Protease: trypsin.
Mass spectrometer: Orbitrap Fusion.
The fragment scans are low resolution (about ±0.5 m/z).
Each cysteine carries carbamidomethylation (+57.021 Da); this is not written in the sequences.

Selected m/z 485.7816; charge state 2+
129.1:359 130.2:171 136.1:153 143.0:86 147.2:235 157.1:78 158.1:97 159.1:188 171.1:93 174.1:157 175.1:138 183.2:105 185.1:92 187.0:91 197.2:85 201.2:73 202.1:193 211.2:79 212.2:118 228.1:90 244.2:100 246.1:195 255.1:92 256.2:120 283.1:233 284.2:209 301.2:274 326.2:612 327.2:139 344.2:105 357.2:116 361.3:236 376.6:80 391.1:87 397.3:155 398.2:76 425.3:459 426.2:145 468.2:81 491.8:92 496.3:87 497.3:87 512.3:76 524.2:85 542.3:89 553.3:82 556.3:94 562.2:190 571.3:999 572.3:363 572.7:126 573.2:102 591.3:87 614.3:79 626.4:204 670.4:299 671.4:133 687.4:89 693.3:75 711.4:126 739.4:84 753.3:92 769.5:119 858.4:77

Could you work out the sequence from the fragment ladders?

The neutral mass of the precursor (m/z 485.7816, 2+) is 969.549 Da.

y series (read from the C-terminus; start 19.018, water plus a proton):
y1 147.2: +128.2 = K/Q
y2 246.1: +98.9 = V
y3 361.3: +115.2 = D
y5 571.3: +210.0 = possibly L/I + P
y6 670.4: +99.1 = V
y7 769.5: +99.1 = V
Between the last y ion and the whole peptide (MH+): 201.1 = possibly N + S

Reading from the N-terminal end, the b series starts at a proton (1.007):
b2 202.1: +201.1 = possibly N + S
b3 301.2: +99.1 = V
b5 497.3: +196.1 = possibly P + V

Given the precursor mass, the b ion at 497.3 and the y ion at 571.3 break bonds that are 97.0 apart: P
Given the precursor mass, the b ion at 497.3 and the y ion at 361.3 break bonds that are 113.0 apart: L/I

Partial sequence: <gap 201.1>VVPLDV(K/Q). Any L could be I.

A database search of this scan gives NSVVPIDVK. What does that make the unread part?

201.1 = NS (calculated 201.075)
Calculated mass 969.549 Da; observed 969.549 Da.

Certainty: near certain
Peak labels: 147.2 y1, 246.1 y2, 361.3 y3, 571.3 y5, 670.4 y6, 769.5 y7, 202.1 b2, 301.2 b3, 497.3 b5, 129.1 y1-H2O, 344.2 y3-NH3, 185.1 b2-NH3, 283.1 b3-H2O, 174.1 a2, 572.3 y5 M+1, 671.4 y6 M+1